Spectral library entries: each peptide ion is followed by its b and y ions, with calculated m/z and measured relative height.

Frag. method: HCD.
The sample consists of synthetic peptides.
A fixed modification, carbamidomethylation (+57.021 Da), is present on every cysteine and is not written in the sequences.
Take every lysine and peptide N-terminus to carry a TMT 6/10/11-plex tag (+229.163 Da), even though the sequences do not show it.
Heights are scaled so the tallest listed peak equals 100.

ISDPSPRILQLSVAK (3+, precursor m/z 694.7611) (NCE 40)
343.254(13.0) <b1>
376.276(16.0) <y1>
430.286(8.0) <b2>
447.313(17.0) <y2>
491.780(1.0) <b7^2+>
545.313(91.0) <b3>
546.381(4.0) <y3>
633.413(16.0) <y4>
642.366(1.0) <b4>
677.443(5.0) <y10^2+>
720.959(1.0) <y11^2+>
725.435(1.0) <b11^2+>
729.398(13.0) <b5>
746.497(10.0) <y5>
769.485(100.0) <y12^2+>
818.485(2.0) <b13^2+>
854.004(1.0) <b14^2+>
870.514(2.0) <y14^2+>
874.556(6.0) <y6>
987.640(6.0) <y7>
1100.724(3.0) <y8>

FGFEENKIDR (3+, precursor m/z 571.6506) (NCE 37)
175.119(100.0) <y1>
290.146(6.0) <y2>
377.239(13.0) <b1>
380.748(3.0) <y4^2+>
403.230(5.0) <y3>
434.260(17.0) <b2>
437.769(21.0) <y5^2+>
502.290(20.0) <y6^2+>
566.812(2.0) <y7^2+>
581.328(29.0) <b3>
640.346(4.0) <y8^2+>
655.861(33.0) <b7^2+>
668.857(29.0) <y9^2+>
710.371(26.0) <b4>
712.403(8.0) <b8^2+>
769.916(82.0) <b9^2+>
839.414(17.0) <b5>
874.531(2.0) <y5>
953.457(6.0) <b6>
1003.573(2.0) <y6>
1132.616(4.0) <y7>
1336.706(5.0) <y9>

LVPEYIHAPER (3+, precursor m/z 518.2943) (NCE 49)
175.119(40.0) <y1>
304.162(2.0) <y2>
305.159(6.0) <y5^2+>
343.254(82.0) <b1>
401.214(30.0) <y3>
442.323(100.0) <b2>
472.251(31.0) <y4>
539.375(2.0) <b3>
609.310(17.0) <y5>
668.418(31.0) <b4>
722.394(3.0) <y6>
831.481(5.0) <b5>
885.458(1.0) <y7>

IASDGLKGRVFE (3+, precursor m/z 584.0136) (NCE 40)
148.060(3.0) <y1>
295.129(9.0) <y2>
343.254(17.0) <b1>
414.291(11.0) <b2>
482.793(2.0) <y6^2+>
501.323(7.0) <b3>
550.298(1.0) <y4>
567.845(100.0) <y8^2+>
572.361(9.0) <b7^2+>
600.871(4.0) <b8^2+>
607.320(3.0) <y5>
616.350(51.0) <b4>
625.359(6.0) <y9^2+>
668.875(4.0) <y10^2+>
673.372(7.0) <b5>
704.393(9.0) <y11^2+>
786.456(2.0) <b6>
1134.683(2.0) <y8>
1249.710(1.0) <y9>

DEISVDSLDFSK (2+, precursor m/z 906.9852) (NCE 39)
345.197(65.0) <b1>
376.276(43.0) <y1>
463.308(34.0) <y2>
474.240(100.0) <b2>
587.324(42.0) <b3>
610.376(88.0) <y3>
674.356(42.0) <b4>
725.403(26.0) <y4>
773.424(17.0) <b5>
838.487(9.0) <y5>
888.451(65.0) <b6>
925.519(44.0) <y6>
975.483(17.0) <b7>
1040.546(20.0) <y7>
1088.567(5.0) <b8>
1139.615(6.0) <y8>
1203.594(39.0) <b9>
1226.647(17.0) <y9>
1339.731(9.0) <y10>
1350.663(5.0) <b10>
1468.773(5.0) <y11>

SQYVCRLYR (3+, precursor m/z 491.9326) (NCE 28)
175.119(87.0) <y1>
304.187(5.0) <y4^2+>
317.202(12.0) <b1>
338.182(17.0) <y2>
433.737(6.0) <y6^2+>
445.261(100.0) <b2>
451.266(31.0) <y3>
512.266(35.0) <b6^2+>
515.269(5.0) <y7^2+>
568.808(21.0) <b7^2+>
579.298(5.0) <y8^2+>
608.324(80.0) <b3>
650.339(35.0) <b8^2+>
707.393(22.0) <b4>

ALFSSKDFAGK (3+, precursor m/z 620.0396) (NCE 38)
301.207(72.0) <b1>
376.276(14.0) <y1>
414.291(49.0) <b2>
433.297(37.0) <y2>
504.334(27.0) <y3>
546.845(11.0) <b6^2+>
561.360(22.0) <b3>
562.347(12.0) <y6^2+>
604.358(100.0) <b7^2+>
605.863(15.0) <y7^2+>
648.392(11.0) <b4>
649.379(28.0) <y8^2+>
651.403(63.0) <y4>
677.892(15.0) <b8^2+>
713.411(13.0) <b9^2+>
722.914(34.0) <y9^2+>
735.424(5.0) <b5>
741.922(6.0) <b10^2+>
766.430(18.0) <y5>
779.456(29.0) <y10^2+>
1207.709(2.0) <b7>
1210.720(1.0) <y7>
1297.752(2.0) <y8>

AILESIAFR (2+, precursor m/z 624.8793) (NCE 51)
175.119(83.0) <y1>
301.207(100.0) <b1>
322.187(10.0) <y2>
393.224(9.0) <y3>
414.291(82.0) <b2>
506.309(7.0) <y4>
527.375(55.0) <b3>
593.341(14.0) <y5>
656.418(69.0) <b4>
722.383(3.0) <y6>
743.450(31.0) <b5>
835.467(4.0) <y7>
856.534(1.0) <b6>
948.551(1.0) <y8>